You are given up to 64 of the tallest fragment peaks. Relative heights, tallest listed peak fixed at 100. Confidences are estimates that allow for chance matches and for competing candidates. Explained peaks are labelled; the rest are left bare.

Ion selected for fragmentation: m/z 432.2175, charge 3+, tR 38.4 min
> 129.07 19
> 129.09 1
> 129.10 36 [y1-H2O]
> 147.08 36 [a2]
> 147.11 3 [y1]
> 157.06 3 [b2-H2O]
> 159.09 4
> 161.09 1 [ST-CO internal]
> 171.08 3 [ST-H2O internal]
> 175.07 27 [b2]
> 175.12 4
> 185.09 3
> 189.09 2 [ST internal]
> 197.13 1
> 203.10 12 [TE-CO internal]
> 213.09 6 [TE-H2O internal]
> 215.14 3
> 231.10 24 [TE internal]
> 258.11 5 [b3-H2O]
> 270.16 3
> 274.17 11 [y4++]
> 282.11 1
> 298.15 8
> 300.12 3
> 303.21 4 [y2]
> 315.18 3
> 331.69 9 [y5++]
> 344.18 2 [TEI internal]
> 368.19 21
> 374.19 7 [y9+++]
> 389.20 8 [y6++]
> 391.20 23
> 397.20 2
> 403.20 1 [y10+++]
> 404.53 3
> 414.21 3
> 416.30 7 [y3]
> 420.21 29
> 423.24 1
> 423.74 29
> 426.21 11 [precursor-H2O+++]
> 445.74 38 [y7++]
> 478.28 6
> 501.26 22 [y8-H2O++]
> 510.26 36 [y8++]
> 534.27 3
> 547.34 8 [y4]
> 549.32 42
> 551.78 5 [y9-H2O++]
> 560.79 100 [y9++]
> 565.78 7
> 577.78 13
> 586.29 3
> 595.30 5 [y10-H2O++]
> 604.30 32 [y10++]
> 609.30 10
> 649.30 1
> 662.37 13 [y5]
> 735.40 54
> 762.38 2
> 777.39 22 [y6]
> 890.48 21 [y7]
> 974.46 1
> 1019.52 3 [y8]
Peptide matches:
#1 SSTEIDDMLRK - 0.99
Mods: none
Elemental formula: C52H91N15O21S
Calculated mass: 1293.6235 Da
Mass error: +5.6 ppm
Explained intensity: 63%
Cleavages seen: 10 of 10

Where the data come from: Sample source (organism): Homo sapiens. The digestion used trypsin. The data were collected using HCD fragmentation.